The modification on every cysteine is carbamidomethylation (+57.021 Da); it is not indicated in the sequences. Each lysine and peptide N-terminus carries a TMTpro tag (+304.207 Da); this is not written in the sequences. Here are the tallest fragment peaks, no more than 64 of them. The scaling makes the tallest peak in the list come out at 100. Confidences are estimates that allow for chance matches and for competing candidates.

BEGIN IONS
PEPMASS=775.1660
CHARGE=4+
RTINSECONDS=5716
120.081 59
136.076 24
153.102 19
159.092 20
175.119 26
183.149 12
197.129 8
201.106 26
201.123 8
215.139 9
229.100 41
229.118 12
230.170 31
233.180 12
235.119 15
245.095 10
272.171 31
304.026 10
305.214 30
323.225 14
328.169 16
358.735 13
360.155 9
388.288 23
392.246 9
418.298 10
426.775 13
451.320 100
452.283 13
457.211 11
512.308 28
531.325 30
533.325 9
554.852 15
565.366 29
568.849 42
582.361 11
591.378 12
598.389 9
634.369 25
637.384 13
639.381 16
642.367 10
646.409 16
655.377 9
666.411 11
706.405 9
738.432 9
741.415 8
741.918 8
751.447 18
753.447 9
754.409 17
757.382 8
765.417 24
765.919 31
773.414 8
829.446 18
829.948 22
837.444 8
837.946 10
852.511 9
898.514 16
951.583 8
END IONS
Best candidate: FLWFPHTENVSIIYQDHTNK [90%]
PTMs: only the fixed ones | Calculated mass: 3096.6318 Da | Mass error: +1.0 ppm | Intensity explained: 28% | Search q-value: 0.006 | Protein: L-gulonolactone oxidase (Gulo, P10867) | Position in protein: 218-237 | Taxon: Rattus norvegicus | Measured neutral mass: 3096.635 Da | Order not fixed by the main ion series: P5-H17, T18-N19
Assigned peaks:
| m/z | ion |
|---|---|
| 451.320 | y(1) |
| 666.411 | y(3) |
| 452.283 | b(1) |
| 565.366 | b(2) |
| 751.447 | b(3) |
| 898.514 | b(4) |
| 120.081 | immonium F |
| 136.076 | immonium Y |
| 159.092 | immonium W |
| 305.214 | cleaved tag |

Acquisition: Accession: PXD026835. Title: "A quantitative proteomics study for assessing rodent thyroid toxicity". Origin (species): Rattus norvegicus. The proteins underwent trypsin digestion. Data were collected with HCD fragmentation on Q Exactive HF.